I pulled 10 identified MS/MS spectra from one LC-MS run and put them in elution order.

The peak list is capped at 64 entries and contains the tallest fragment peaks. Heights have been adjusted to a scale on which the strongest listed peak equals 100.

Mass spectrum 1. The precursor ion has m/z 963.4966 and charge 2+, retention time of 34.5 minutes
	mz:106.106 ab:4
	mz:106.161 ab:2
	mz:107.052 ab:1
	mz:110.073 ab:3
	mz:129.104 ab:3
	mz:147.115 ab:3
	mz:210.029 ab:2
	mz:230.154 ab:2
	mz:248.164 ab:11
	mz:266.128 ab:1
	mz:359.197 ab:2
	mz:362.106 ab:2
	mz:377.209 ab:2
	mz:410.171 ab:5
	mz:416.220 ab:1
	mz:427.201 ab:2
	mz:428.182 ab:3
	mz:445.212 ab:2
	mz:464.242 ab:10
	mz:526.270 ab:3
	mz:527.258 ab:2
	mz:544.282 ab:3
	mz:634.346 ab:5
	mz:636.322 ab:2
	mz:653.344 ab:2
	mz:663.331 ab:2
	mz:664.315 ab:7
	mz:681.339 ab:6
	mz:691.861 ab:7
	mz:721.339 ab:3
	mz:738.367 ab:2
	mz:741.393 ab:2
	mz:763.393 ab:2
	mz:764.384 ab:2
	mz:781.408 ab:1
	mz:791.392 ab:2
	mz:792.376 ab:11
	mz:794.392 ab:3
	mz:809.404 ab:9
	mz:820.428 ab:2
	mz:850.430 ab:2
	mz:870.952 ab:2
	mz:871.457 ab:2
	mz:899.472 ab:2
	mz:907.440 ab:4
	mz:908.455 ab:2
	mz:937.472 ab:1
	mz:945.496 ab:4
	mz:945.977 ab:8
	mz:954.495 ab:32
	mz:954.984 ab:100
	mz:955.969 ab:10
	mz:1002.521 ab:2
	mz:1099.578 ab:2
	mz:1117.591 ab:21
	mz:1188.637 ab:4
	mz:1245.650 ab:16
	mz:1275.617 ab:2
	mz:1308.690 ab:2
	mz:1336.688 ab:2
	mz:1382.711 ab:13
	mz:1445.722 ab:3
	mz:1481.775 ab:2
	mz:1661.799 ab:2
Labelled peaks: 147.12 y1; 248.16 y2; 377.21 y3; 464.24 y4; 634.35 y6; 763.39 y7; 850.43 y8; 907.44 y9; 1117.59 y11; 1188.64 y12; 1245.65 y13; 1382.71 y14; 691.86 y14++; 1481.78 y15; 741.39 y15++; 820.43 y17++; 870.95 y18++; 899.47 y19++; 445.21 b5; 544.28 b6; 681.34 b7; 738.37 b8; 809.40 b9; 129.10 y1-H2O; 230.15 y2-H2O; 359.20 y3-H2O; 1002.52 y10-H2O; 1099.58 y11-H2O; 427.20 b5-H2O; 428.18 b5-NH3; 526.27 b6-H2O; 527.26 b6-NH3; 663.33 b7-H2O; 664.32 b7-NH3; 721.34 b8-NH3; 791.39 b9-H2O; 792.38 b9-NH3; 1275.62 b14-NH3; 1445.72 b16-NH3; 1661.80 b18-NH3; 653.34 a7; 781.41 a9; 954.50 prec-H2O++; 954.98 prec-NH3++; 266.13 HGA internal; 110.07 H immonium; 871.46 y18++ isotope
Candidate sequences:
- QGTSAVHGAPLGSEGISETK	high
Modifications: none | Calculated monoisotopic mass: 1924.9490 Da | Order not shown by the fragments: S4-A5, P10-L11, G15-I16

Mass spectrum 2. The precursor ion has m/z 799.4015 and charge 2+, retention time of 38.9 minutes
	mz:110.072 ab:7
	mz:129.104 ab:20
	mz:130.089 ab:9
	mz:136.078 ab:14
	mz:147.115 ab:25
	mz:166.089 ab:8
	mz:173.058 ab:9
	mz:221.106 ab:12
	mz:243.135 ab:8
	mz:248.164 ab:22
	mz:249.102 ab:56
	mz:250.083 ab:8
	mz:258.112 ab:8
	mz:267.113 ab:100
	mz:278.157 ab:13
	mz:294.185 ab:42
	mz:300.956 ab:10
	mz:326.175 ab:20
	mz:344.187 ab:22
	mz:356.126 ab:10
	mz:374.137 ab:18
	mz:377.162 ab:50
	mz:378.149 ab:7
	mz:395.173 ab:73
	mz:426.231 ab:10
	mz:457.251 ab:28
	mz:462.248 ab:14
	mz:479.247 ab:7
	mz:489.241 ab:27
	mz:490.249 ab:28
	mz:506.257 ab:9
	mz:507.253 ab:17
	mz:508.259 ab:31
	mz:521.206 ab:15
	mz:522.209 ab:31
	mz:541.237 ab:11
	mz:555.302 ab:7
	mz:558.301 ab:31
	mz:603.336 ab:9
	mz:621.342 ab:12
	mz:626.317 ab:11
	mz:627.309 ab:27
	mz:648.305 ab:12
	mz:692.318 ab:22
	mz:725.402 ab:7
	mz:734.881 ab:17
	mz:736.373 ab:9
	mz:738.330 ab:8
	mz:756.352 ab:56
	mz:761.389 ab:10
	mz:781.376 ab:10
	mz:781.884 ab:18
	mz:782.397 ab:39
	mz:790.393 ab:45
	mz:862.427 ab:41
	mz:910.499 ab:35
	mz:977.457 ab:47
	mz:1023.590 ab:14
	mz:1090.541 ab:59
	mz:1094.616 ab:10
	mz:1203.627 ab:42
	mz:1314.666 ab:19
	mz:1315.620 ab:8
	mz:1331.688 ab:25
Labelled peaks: 147.12 y1; 248.16 y2; 506.26 y4; 692.32 y6; 862.43 y8; 977.46 y9; 1090.54 y10; 1203.63 y11; 1331.69 y12; 734.88 y13++; 267.11 b2; 395.17 b3; 508.26 b4; 621.34 b5; 736.37 b6; 129.10 y1-H2O; 130.09 y1-NH3; 1314.67 y12-NH3; 249.10 b2-H2O; 377.16 b3-H2O; 378.15 b3-NH3; 490.25 b4-H2O; 603.34 b5-H2O; 790.39 prec-H2O++; 173.06 DG internal; 110.07 H immonium
Candidate sequences:
- EHQIIDGLGEEETK	high
Modifications: none | Calculated monoisotopic mass: 1596.7631 Da | Order not shown by the fragments: G7-L8, G9-E10

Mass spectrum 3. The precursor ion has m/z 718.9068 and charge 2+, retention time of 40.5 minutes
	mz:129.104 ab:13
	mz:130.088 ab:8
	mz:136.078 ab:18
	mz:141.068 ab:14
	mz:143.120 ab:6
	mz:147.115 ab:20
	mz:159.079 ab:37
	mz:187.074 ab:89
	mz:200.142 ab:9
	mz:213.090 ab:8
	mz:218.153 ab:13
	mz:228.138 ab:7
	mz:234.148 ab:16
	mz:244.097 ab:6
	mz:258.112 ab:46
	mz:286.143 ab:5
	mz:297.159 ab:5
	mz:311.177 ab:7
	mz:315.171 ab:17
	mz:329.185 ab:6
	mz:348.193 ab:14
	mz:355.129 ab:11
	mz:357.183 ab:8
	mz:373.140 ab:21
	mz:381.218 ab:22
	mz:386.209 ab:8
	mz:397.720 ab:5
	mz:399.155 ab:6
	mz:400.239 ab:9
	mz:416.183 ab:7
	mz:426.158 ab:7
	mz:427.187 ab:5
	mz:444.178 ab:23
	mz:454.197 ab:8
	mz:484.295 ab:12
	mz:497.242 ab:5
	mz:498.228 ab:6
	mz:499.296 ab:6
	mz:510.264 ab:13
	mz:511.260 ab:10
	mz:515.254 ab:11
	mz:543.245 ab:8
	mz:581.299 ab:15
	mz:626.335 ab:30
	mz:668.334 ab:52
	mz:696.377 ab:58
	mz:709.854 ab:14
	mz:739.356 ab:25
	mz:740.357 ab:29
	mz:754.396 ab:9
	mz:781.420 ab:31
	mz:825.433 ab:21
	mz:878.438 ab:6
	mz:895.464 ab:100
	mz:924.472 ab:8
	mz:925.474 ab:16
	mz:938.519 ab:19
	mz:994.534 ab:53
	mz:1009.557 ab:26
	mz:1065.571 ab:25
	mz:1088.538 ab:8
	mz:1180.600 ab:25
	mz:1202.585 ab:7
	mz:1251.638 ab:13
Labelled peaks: 400.24 y3; 626.34 y5; 754.40 y6; 825.43 y7; 938.52 y8; 1009.56 y9; 315.17 b3; 499.30 b5; 297.16 b3-H2O
Candidate sequences:
- LSNIALAQPEPQR	fairly high
Modifications: none | Calculated monoisotopic mass: 1435.7783 Da | Order not shown by the fragments: L1-N3, P9-E10, P11-R13
Further peaks fit a co-eluting peptide: GEADAVNLSAEYAK, 2+, precursor 719.36. Ions: 147.12 y1; 187.07 b2; 218.15 y2; 258.11 b3; 373.14 b4; 381.22 y3; 444.18 b5; 510.26 y4; 543.25 b6; 581.30 y5; 668.33 y6; 781.42 y7; 895.46 y8; 994.53 y9; 1065.57 y10; 1180.60 y11; 1251.64 y12

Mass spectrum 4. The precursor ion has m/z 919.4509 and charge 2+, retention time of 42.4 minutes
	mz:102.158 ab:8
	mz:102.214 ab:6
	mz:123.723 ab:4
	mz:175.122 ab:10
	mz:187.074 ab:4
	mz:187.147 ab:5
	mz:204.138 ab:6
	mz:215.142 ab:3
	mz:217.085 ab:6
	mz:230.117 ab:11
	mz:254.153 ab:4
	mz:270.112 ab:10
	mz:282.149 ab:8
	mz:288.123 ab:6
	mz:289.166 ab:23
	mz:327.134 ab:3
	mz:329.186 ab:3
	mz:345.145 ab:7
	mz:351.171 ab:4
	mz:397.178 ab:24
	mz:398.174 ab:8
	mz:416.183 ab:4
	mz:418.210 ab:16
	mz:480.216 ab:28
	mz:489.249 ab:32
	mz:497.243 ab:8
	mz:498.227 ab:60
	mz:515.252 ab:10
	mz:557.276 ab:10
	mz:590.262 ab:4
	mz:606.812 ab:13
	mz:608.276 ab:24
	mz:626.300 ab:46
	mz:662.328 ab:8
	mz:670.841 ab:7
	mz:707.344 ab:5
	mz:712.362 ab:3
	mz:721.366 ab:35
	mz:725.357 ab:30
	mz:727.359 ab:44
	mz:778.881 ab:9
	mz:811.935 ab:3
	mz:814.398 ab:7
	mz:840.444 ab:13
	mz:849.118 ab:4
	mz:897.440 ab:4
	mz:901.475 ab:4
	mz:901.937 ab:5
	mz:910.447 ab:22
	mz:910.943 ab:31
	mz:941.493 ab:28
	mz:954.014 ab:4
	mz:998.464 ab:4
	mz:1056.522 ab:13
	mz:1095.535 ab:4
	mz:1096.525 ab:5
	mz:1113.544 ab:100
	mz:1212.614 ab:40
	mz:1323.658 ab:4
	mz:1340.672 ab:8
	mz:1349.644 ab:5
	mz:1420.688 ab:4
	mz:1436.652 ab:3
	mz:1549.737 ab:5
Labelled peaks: 175.12 y1; 289.17 y2; 418.21 y3; 489.25 y4; 727.36 y6; 840.44 y7; 941.49 y8; 1056.52 y9; 1113.54 y10; 557.28 y10++; 1212.61 y11; 606.81 y11++; 1340.67 y12; 670.84 y12++; 721.37 y13++; 778.88 y14++; 814.40 y15++; 282.15 b3; 397.18 b4; 498.23 b5; 725.36 b7; 998.46 b10; 1349.64 b13; 1420.69 b14; 1549.74 b15; 1095.54 y10-H2O; 1096.53 y10-NH3; 1323.66 y12-NH3; 662.33 y12-NH3++; 712.36 y13-H2O++; 480.22 b5-H2O; 608.28 b6-H2O; 707.34 b7-H2O; 254.15 a3; 910.45 prec-H2O++; 910.94 prec-NH3++; 187.07 AD internal; 187.15 TI-CO internal; 215.14 TI internal; 217.09 DT internal; 230.12 TQ internal; 270.11 ADT-H2O internal; 288.12 ADT internal; 327.13 DTQ-H2O internal; 329.19 TQV internal; 345.15 DTQ internal; 416.18 ADTQ internal
Candidate sequences:
- [-17.0265]-QVADTQVGDTITHAENR	high
Modifications: cyclisation to pyroglutamate on the N-terminus | Calculated monoisotopic mass: 1836.8602 Da | Order not shown by the fragments: Q1-V2, T12-H13

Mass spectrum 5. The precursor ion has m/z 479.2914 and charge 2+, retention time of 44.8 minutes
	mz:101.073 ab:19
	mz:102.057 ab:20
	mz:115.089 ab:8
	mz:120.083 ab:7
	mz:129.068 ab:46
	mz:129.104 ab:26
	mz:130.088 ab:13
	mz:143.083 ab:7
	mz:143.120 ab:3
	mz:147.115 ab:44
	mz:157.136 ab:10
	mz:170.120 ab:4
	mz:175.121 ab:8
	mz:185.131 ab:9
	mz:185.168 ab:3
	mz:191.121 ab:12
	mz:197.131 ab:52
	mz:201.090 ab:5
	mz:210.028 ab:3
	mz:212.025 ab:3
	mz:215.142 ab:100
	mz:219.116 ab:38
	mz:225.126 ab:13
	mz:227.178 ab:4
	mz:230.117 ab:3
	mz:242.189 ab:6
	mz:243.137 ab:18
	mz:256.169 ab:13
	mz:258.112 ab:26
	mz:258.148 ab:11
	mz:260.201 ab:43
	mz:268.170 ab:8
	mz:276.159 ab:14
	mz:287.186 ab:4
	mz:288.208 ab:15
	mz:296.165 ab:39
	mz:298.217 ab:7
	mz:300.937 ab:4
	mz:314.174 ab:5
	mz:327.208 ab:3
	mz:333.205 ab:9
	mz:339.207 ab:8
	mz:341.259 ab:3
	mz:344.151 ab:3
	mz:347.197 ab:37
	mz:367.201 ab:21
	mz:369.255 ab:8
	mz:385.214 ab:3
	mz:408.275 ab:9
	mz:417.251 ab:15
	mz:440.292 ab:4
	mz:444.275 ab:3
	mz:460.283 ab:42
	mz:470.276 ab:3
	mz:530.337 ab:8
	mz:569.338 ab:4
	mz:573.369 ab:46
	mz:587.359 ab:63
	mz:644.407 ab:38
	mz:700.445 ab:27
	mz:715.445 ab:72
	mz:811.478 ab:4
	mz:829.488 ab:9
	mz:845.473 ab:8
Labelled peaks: 147.12 y1; 276.16 y2; 347.20 y3; 460.28 y4; 573.37 y5; 287.19 y5++; 644.41 y6; 715.45 y7; 243.14 b2; 314.17 b3; 385.21 b4; 129.10 y1-H2O; 130.09 y1-NH3; 258.15 y2-H2O; 225.13 b2-H2O; 296.17 b3-H2O; 367.20 b4-H2O; 102.06 a1; 215.14 a2; 115.09 AA-CO internal; 143.08 AA internal; 157.14 IA-CO internal; 185.13 IA internal; 201.09 AE internal; 227.18 LL internal; 256.17 IAA internal; 298.22 ALL internal; 369.26 IAAL internal
Candidate sequences:
- EIAALLAEK	high
Modifications: none | Calculated monoisotopic mass: 956.5542 Da | Order not shown by the fragments: E1-I2

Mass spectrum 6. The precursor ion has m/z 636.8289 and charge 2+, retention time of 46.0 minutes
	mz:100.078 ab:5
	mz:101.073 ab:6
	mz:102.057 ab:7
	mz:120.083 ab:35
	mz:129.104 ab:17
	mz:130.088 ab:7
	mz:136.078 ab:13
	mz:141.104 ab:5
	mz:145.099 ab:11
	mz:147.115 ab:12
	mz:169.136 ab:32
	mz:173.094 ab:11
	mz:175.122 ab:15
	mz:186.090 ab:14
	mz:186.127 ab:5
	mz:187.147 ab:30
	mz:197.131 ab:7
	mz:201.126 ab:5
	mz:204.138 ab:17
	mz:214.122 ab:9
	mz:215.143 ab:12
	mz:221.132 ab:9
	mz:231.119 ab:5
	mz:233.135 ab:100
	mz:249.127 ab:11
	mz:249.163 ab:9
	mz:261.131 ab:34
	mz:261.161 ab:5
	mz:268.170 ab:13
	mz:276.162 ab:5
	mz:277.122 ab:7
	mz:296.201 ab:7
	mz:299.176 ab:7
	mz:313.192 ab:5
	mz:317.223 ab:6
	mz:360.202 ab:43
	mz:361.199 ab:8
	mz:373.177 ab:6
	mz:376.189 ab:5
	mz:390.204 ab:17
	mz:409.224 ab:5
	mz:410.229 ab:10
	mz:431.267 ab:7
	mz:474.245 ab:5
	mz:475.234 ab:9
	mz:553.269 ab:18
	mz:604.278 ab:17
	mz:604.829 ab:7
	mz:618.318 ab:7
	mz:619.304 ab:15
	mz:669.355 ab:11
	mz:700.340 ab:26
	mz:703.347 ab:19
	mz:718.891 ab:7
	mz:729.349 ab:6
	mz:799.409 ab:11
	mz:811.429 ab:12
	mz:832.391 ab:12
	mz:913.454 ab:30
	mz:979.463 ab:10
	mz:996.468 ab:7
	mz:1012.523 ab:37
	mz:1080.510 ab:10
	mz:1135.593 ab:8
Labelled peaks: 147.12 y1; 276.16 y2; 390.20 y3; 553.27 y4; 700.34 y5; 799.41 y6; 913.45 y7; 1012.52 y8; 261.13 b2; 360.20 b3; 474.25 b4; 129.10 y1-H2O; 130.09 y1-NH3; 373.18 y3-NH3; 197.13 b2-CH4SO; 296.20 b3-CH4SO; 233.14 a2; 604.83 prec-CH4SO++; 186.13 VN-CO internal; 214.12 VN internal; 313.19 VNV internal; 102.06 E immonium; 120.08 F immonium; 136.08 Y immonium
Candidate sequences:
- M[+15.9949]IVNVFYNEK	high
Modifications: oxidation on M1 | Calculated monoisotopic mass: 1271.6220 Da | Order not shown by the fragments: M1-I2

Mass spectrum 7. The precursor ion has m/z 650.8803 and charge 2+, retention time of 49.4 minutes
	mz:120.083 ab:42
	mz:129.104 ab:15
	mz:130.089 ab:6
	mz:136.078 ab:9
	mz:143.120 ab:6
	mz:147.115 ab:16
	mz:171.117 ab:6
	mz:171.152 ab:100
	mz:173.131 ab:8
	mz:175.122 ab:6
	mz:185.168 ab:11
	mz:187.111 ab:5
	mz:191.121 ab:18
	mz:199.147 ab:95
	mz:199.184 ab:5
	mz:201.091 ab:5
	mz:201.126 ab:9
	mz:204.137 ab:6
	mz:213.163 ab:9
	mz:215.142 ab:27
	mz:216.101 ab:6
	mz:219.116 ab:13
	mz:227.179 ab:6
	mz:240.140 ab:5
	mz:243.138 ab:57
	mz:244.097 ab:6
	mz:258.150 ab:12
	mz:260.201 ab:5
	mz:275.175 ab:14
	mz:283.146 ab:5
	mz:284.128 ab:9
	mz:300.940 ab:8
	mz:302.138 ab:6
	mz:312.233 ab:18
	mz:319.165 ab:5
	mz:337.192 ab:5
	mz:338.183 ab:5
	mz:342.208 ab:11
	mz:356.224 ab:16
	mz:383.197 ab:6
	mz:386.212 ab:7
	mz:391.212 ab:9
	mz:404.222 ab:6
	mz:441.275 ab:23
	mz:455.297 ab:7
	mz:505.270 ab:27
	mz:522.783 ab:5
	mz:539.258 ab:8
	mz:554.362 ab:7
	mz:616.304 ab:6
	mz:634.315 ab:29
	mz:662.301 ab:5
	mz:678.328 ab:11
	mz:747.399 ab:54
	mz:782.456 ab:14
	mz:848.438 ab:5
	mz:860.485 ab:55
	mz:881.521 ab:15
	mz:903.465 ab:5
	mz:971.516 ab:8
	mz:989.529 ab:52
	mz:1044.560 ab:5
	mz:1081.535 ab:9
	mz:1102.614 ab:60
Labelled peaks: 147.12 y1; 275.18 y2; 404.22 y3; 505.27 y4; 634.32 y5; 747.40 y6; 860.49 y7; 989.53 y8; 1102.61 y9; 199.15 b2; 312.23 b3; 441.28 b4; 554.36 b5; 129.10 y1-H2O; 130.09 y1-NH3; 258.15 y2-NH3; 386.21 y3-H2O; 616.30 y5-H2O; 971.52 y8-H2O; 171.15 a2; 185.17 VI-CO internal; 199.18 II-CO internal; 213.16 VI internal; 215.14 IE-CO internal; 227.18 II internal; 243.14 IE internal; 342.21 VIE internal; 356.22 IEI internal
Candidate sequences:
- VVIEIIETEQK	high
Modifications: none | Calculated monoisotopic mass: 1299.7286 Da | Order not shown by the fragments: none

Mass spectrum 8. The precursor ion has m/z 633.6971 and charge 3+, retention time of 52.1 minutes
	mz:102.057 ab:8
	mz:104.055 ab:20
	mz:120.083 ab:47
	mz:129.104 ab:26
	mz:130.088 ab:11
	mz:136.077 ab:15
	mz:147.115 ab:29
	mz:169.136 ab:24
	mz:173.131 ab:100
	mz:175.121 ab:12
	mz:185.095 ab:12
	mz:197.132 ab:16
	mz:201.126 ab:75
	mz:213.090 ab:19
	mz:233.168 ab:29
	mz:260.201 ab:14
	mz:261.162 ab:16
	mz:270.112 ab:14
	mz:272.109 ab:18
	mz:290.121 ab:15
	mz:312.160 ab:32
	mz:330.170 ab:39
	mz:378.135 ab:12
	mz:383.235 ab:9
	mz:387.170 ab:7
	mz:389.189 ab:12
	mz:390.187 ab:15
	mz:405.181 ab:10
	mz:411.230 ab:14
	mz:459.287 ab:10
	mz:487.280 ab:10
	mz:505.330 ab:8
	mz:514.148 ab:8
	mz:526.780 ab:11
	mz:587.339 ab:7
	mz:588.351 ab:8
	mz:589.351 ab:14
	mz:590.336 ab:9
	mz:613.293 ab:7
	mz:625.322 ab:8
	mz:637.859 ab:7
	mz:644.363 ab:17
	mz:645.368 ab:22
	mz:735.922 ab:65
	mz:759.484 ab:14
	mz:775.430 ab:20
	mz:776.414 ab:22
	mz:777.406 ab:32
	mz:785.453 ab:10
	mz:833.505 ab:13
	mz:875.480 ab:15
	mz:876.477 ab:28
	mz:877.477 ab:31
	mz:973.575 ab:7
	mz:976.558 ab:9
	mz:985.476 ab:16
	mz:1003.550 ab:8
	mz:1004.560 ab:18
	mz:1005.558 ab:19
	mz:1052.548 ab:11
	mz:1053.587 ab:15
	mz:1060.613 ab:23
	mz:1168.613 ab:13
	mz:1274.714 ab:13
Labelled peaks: 147.12 y1; 759.48 y7; 973.58 y9; 1060.61 y10; 1274.71 y12; 637.86 y12++; 735.92 y14++; 785.45 y15++; 201.13 b2; 330.17 b3; 129.10 y1-H2O; 130.09 y1-NH3; 312.16 b3-H2O; 411.23 b4-H2O; 173.13 a2; 613.29 PVDVSD internal; 102.06 E immonium
Candidate sequences:
- SLEVPVDVSDVSGNIIKK	fairly high
Modifications: none | Calculated monoisotopic mass: 1898.0361 Da | Order not shown by the fragments: S1-L2, P5-V6, D7-V8, D10-V11, S12-K17

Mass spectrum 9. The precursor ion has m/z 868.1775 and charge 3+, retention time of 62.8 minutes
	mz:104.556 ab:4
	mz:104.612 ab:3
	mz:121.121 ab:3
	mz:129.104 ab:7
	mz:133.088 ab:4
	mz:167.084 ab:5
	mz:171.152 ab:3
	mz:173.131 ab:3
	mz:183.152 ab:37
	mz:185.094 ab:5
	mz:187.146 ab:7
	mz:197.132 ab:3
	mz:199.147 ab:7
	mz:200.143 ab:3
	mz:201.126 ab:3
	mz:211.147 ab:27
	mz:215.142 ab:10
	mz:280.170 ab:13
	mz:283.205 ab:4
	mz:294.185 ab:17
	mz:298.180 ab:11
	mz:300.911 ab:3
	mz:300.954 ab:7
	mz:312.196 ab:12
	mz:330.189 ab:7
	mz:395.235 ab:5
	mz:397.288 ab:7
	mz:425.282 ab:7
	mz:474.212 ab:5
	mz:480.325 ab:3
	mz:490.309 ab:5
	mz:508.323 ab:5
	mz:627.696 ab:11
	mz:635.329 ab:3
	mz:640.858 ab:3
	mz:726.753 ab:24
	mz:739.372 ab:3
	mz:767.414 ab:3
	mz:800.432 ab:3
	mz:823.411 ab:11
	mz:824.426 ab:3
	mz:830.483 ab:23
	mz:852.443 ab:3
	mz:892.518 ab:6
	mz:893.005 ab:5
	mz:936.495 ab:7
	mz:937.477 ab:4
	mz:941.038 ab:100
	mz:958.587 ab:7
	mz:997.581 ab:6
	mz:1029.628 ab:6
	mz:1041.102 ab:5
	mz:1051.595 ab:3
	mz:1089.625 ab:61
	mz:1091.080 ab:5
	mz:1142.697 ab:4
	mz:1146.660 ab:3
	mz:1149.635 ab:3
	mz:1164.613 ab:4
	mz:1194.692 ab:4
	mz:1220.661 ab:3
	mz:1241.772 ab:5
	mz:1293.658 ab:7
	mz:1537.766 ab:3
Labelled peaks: 830.48 y8; 958.59 y9; 1029.63 y10; 1142.70 y11; 1241.77 y12; 892.52 y16++; 941.04 y17++; 997.58 y18++; 1041.10 y19++; 1089.63 y20++; 1194.69 y22++; 215.14 b2; 312.20 b3; 425.28 b4; 197.13 b2-H2O; 294.19 b3-H2O; 187.15 a2; 397.29 a4; 167.08 PS-H2O internal; 173.13 SL-CO internal; 183.15 PL-CO internal; 185.09 PS internal; 200.14 AK internal; 201.13 SL internal; 211.15 PL internal; 280.17 LPS-H2O internal; 298.18 LPS internal; 395.24 PLPS internal; 508.32 PLPSL internal; 739.37 PPC[+57.0215]WVV internal
Candidate sequences:
- ITPLPSLPPC[+57.0215]WVVLAKPAISVSTR	fairly high
Modifications: carbamidomethylation on C10 | Calculated monoisotopic mass: 2601.4717 Da | Order not shown by the fragments: I1-T2, P9-V12, P17-R24
Further peaks fit a co-eluting peptide: VVMIEDLISTAGSC[+57.0215]LK, 2+, precursor 868.46. Ions: 199.15 b2; 330.19 b3; 635.33 y6; 800.43 b7; 823.41 y8; 936.50 y9; 1164.61 y11; 1293.66 y12

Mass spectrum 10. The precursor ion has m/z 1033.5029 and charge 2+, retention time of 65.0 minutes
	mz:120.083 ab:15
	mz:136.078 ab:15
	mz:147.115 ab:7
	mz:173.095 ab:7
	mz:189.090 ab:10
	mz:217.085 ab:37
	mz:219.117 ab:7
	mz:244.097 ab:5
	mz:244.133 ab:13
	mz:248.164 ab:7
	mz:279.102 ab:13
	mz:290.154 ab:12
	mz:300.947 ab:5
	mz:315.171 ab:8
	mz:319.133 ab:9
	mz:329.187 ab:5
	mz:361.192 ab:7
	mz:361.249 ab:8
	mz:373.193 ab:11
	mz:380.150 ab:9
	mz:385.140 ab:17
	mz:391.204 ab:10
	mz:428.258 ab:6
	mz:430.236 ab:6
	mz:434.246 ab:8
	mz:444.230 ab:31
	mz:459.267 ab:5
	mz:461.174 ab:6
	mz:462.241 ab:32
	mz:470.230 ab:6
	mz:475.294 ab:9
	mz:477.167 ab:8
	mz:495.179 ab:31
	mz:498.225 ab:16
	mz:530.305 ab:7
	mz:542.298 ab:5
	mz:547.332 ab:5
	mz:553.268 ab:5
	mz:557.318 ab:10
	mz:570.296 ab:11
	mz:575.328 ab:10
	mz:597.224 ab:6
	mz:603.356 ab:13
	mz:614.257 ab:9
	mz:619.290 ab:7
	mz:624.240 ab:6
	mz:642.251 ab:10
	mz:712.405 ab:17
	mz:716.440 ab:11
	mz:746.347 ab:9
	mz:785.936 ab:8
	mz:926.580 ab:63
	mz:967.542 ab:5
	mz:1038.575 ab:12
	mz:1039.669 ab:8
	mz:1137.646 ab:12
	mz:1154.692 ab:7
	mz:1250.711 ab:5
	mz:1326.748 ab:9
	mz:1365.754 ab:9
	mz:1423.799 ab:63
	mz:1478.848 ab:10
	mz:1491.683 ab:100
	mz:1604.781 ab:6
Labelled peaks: 619.29 y4; 1491.68 y11; 746.35 y11++; 1604.78 y12; 173.10 b2; 244.13 b3; 391.20 b4; 462.24 b5; 575.33 b6; 373.19 b4-H2O; 444.23 b5-H2O; 557.32 b6-H2O; 434.25 a5; 547.33 a6; 290.15 AAF internal; 361.19 AAFA internal; 120.08 F immonium
Candidate sequences:
- TAAFAIPMC[+57.0215]EIIEWEER	fairly high
Modifications: carbamidomethylation on C9 | Calculated monoisotopic mass: 2064.9649 Da | Order not shown by the fragments: T1-A2, P7-E13, W14-R17

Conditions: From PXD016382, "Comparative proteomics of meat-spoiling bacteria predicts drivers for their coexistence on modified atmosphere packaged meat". Sample conditions: material: bacterial cells; medium: meat simulation medium; time: exponential growth phase. Digestion was done with trypsin. Acquisition: HCD on Q Exactive HF-X.